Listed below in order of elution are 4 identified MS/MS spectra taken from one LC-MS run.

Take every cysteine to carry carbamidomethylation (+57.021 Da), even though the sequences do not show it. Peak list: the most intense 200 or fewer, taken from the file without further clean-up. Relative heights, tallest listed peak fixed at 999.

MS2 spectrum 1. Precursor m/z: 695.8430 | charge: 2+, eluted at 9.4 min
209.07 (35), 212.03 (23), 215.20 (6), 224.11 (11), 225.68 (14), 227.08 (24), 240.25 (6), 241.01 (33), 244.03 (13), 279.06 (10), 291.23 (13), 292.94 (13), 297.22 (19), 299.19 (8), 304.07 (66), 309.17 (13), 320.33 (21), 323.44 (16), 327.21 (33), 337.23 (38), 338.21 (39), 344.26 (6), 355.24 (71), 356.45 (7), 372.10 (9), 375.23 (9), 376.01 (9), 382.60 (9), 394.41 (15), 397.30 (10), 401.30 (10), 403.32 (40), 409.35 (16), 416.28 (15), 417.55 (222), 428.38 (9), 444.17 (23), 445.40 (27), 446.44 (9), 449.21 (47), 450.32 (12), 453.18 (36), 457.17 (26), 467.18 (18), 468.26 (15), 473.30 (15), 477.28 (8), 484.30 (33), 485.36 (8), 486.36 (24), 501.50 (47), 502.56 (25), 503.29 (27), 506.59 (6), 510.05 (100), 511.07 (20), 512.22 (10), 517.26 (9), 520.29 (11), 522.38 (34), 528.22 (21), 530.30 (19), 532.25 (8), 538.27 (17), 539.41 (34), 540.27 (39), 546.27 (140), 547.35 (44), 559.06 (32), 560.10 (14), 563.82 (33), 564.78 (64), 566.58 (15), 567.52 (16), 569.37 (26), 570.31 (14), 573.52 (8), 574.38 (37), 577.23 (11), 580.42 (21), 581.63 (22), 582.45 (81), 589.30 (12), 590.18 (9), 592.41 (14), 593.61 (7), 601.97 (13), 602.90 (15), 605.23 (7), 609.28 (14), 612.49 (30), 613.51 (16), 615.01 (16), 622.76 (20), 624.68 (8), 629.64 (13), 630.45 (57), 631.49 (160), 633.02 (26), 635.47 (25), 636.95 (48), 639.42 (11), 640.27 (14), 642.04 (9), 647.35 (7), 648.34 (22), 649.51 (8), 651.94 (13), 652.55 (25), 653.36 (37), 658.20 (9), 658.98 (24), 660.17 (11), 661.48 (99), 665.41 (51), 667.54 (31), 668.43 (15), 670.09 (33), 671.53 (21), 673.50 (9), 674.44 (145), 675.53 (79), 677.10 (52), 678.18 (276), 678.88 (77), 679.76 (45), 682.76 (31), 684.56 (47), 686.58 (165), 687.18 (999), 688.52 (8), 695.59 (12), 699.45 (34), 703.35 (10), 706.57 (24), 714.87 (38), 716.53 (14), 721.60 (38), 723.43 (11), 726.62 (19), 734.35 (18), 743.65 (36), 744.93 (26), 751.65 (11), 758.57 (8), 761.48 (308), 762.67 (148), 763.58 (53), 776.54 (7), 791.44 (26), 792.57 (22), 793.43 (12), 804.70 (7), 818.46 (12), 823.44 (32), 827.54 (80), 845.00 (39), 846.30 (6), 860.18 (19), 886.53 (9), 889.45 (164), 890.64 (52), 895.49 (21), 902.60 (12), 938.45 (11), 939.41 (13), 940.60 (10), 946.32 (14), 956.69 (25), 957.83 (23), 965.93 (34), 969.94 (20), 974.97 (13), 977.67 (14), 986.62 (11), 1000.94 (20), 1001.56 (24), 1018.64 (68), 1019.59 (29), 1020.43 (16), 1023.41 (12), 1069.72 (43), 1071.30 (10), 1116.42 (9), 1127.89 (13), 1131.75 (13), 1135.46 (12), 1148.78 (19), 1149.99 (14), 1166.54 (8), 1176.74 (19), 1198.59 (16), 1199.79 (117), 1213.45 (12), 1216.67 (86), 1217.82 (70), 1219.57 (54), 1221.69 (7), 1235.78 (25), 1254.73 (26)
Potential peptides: {"ENEEKSKELER": "99%"}
Measured neutral mass: 1389.671 Da; Order taken from the database: N2-E3
Ion assignments: 227.08: b2-17, 304.07: y2, 355.24: b3-18, 417.55: y3, 484.30: b4-18, 485.36: b4-18+i, 510.05: y8(2+), 546.27: y4, 547.35: y4+i, 630.45: b5, 631.49: y10(2+), 674.44: y5, 675.53: y5+i, 687.18: parent-18(2+), 761.48: y6, 762.67: y6+i, 827.54: b7-18, 889.45: y7, 890.64: y7+i, 1001.56: y8-17, 1018.64: y8, 1019.59: y8+i, 1199.79: b10-17, 1216.67: b10, 1217.82: b10+i

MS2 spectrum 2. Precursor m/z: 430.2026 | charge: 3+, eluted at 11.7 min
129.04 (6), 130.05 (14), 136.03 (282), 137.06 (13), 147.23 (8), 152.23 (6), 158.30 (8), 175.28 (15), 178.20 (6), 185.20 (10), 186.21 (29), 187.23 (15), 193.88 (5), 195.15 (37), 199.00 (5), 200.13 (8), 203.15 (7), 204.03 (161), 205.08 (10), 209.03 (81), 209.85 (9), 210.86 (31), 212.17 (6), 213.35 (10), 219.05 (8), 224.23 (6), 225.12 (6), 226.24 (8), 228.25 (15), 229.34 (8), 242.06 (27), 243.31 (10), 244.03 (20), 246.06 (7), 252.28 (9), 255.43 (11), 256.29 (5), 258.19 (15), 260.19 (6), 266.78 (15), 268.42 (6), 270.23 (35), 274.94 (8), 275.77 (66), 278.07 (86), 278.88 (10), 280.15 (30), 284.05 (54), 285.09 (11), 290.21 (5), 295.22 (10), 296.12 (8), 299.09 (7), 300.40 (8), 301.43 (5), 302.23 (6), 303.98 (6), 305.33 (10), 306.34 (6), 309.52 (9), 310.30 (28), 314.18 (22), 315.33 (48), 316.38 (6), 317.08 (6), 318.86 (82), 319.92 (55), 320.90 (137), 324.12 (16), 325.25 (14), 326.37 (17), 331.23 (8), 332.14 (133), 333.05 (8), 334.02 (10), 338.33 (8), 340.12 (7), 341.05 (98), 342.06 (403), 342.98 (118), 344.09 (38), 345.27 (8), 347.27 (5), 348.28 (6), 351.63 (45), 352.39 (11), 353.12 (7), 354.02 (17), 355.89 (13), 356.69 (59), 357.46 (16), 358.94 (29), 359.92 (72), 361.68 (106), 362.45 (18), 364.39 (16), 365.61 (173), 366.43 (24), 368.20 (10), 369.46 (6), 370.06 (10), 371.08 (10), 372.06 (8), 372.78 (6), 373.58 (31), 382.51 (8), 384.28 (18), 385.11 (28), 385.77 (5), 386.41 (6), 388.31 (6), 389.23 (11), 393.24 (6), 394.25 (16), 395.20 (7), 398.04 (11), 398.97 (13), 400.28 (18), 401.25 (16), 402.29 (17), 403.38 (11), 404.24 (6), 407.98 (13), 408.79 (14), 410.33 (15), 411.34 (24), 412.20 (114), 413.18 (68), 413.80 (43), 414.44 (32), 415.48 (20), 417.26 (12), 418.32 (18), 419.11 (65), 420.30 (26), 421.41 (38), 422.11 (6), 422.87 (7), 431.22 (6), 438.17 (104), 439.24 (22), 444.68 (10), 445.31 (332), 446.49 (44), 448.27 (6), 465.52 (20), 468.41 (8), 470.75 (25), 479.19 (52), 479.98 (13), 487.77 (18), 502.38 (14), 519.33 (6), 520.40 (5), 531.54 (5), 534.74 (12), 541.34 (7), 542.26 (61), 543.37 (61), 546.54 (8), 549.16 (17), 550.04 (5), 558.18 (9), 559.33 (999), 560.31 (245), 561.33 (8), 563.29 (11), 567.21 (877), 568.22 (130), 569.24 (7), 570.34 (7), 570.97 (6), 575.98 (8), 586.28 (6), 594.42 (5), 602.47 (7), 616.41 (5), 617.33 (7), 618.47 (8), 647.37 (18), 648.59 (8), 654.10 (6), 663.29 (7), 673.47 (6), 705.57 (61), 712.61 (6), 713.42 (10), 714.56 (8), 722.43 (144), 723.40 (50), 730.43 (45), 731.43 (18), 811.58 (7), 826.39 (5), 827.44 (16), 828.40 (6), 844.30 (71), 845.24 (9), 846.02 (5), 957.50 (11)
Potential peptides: {"HGENEYNLQGK": "99%"}
Measured neutral mass: 1287.586 Da; Order taken from the database: H1-G2, E3-N4, G10-K11
Ion assignments: 136.03: immonium Y, 195.15: b2, 204.03: y2, 280.15: y5(2+), 314.18: y3-18, 332.14: y3, 361.68: y6(2+), 365.61: b6(2+), 438.17: b4, 439.24: b4+i, 445.31: y4, 446.49: y4+i, 479.19: b8(2+), 542.26: y5-17, 543.37: b9(2+), 559.33: y5, 560.31: y5+i, 567.21: b5, 568.22: b5+i, 722.43: y6, 723.40: y6+i, 844.30: b7, 845.24: b7+i

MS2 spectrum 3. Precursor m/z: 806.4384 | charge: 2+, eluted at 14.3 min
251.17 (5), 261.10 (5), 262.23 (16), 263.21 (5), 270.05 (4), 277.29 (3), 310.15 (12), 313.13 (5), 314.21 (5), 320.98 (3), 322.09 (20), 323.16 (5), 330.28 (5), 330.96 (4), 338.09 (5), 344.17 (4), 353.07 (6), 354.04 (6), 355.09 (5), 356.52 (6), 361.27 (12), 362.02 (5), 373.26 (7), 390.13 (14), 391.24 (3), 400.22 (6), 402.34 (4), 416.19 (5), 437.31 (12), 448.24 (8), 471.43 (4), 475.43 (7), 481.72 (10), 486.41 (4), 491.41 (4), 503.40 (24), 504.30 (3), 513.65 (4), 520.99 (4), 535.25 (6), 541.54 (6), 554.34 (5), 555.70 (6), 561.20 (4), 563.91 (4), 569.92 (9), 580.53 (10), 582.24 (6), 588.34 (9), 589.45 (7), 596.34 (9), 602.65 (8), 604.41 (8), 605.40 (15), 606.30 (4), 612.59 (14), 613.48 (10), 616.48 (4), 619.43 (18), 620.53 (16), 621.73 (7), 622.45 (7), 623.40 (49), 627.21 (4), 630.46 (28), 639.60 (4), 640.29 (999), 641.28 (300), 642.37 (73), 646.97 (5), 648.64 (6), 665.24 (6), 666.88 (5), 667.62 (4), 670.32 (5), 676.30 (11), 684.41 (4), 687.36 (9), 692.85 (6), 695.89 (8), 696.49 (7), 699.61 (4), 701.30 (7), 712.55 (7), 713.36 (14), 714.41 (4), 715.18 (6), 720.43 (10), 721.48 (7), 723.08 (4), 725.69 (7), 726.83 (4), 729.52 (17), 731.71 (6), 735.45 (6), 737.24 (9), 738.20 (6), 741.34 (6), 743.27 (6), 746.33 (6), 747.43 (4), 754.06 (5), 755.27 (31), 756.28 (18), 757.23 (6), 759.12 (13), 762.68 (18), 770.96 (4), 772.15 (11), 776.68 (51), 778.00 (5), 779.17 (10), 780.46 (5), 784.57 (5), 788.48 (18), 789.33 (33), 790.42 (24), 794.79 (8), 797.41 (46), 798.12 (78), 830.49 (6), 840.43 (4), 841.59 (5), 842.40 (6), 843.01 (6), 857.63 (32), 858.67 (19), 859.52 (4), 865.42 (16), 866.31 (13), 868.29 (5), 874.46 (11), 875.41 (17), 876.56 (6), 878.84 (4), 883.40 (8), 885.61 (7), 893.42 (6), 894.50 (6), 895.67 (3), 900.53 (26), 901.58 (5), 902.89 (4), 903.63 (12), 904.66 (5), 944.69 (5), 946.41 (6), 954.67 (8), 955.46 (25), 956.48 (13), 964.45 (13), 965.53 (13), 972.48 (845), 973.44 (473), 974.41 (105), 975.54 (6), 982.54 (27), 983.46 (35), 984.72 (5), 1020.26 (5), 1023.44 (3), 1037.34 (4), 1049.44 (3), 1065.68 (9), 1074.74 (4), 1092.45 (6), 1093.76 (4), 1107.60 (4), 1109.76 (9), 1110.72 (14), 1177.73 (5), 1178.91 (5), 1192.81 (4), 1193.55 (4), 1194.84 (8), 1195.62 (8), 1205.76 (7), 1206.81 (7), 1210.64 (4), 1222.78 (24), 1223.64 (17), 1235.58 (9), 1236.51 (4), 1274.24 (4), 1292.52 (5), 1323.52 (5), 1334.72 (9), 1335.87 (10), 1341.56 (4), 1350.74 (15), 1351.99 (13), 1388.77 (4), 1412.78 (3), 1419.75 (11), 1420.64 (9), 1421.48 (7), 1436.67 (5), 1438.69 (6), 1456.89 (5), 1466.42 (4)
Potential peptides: {"FLVNRVQDHIQSR": "99%"}
Measured neutral mass: 1610.862 Da; Order taken from the database: F1-R5, V6-Q7, Q11-R13
Ion assignments: 503.40: y4, 504.30: y4+i, 623.40: y5-17, 630.46: b5, 640.29: y5, 641.28: y5+i, 755.27: y6, 756.28: y6+i, 797.41: parent-18(2+), 857.63: b7, 858.67: b7+i, 955.46: b8-17, 956.48: b8-17+i, 972.48: b8, 973.44: b8+i, 982.54: y8, 1222.78: b10, 1223.64: b10+i

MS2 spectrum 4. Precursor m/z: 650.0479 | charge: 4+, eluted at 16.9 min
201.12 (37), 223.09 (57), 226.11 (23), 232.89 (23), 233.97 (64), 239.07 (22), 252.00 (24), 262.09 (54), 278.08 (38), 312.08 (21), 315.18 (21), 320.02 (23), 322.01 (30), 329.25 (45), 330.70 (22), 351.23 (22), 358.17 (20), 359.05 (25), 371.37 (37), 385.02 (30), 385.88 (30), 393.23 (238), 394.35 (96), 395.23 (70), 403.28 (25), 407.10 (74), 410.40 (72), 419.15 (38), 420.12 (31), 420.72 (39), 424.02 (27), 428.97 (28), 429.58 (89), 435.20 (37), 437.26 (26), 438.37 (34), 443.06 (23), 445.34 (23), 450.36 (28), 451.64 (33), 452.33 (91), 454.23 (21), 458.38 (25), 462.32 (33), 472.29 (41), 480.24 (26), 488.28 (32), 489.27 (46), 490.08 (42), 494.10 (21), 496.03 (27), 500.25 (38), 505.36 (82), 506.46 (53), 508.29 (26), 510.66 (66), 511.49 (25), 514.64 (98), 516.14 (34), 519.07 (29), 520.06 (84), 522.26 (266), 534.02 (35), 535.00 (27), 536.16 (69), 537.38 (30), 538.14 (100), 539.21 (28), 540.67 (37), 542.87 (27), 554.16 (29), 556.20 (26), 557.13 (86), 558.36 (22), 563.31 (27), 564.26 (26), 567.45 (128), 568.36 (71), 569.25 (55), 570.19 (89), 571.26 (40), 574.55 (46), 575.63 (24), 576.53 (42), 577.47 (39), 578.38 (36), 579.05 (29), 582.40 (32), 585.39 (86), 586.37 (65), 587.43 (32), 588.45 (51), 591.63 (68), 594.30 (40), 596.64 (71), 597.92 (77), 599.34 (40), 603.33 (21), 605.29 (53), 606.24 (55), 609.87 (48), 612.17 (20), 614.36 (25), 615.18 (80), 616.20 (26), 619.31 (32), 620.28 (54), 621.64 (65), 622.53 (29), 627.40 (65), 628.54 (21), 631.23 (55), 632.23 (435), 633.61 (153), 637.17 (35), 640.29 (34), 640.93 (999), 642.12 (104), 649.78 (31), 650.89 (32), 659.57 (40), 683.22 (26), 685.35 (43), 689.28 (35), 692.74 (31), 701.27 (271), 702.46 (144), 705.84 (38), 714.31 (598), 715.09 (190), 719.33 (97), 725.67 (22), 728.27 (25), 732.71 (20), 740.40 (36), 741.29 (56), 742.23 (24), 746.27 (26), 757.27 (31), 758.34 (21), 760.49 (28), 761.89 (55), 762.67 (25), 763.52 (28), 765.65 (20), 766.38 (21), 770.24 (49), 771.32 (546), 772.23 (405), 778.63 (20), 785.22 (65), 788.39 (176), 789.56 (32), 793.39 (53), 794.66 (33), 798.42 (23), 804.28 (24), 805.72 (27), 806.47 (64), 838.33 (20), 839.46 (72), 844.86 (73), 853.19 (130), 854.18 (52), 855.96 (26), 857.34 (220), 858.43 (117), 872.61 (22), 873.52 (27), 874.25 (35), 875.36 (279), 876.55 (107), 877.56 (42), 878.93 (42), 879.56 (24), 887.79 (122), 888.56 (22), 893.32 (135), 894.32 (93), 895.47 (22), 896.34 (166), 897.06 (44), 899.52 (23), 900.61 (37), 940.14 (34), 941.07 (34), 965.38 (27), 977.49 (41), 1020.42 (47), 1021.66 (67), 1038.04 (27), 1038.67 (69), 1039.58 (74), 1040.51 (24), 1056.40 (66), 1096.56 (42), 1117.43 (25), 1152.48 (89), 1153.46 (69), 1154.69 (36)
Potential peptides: {"EAVKQYSSYNFFRPDNEEAM[+15.9949]R": "99%"}
Measured neutral mass: 2596.162 Da; Order taken from the database: E1-A2, V3-Y6, F12-E17, A19-R21
Ion assignments: 201.12: b2, 393.23: y3, 514.64: y12(3+), 522.26: y4, 567.45: y9(2+) or b14-18(3+), 632.23: y10-18(2+) or y10-17(2+), 640.93: y10(2+), 701.27: b6-18, 702.46: b6-18+i, 714.31: y11(2+), 719.33: b6, 771.32: y12(2+), 788.39: b7-18, 789.56: b7-18+i, 806.47: b7, 853.19: y13(2+), 875.36: b8-18, 876.55: b8-18+i, 893.32: b8, 894.32: b8+i, 896.34: y14(2+), 1152.48: b10-18, 1153.46: b10-18+i

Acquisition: Organism(s): Mus musculus. The study identifies proteins that co-purify with PDZD8 in mouse Neuro2A neuroblastoma cells. FLAG-PDZD8 complexes were immunopurified from cells stably expressing FLAG-PDZD8 or a control vector, separated by SDS-PAGE, and analysed by shotgun proteomics. Peptides found in the control were subtracted from those in the FLAG-PDZD8 sample. Conditions of this sample: strain: Neuro2A; material: cells; extract: anti-FLAG immunoprecipitate, SDS-PAGE gel. Protein cleavage by trypsin. Recorded with CID fragmentation (instrument: LTQ Orbitrap). Fragment m/z values are accurate only to about 0.5.